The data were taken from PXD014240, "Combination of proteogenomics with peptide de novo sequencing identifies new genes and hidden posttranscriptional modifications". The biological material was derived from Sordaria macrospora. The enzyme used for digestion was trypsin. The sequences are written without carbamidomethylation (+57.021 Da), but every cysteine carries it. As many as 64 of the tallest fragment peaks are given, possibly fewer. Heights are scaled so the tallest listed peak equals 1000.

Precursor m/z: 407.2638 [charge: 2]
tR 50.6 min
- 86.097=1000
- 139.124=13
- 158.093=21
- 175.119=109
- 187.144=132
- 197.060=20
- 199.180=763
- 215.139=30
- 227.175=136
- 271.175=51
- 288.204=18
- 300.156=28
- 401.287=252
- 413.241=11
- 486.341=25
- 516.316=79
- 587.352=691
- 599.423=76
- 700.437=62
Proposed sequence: LIADILR (99%)
Modifications: none
Elemental formula: C37H68N10O10
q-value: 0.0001
Species: Sordaria macrospora
Residues the ladder does not order: none
Marked peaks: y1 = 175.119, y2 = 288.204, y3 = 401.287, y4 = 516.316, y5 = 587.352, y6 = 700.437, b2 = 227.175, b4 = 413.241, y1-NH3 = 158.093, y2-NH3 = 271.175, a2 = 199.180, int. IAD = 300.156, imm. L/I = 86.097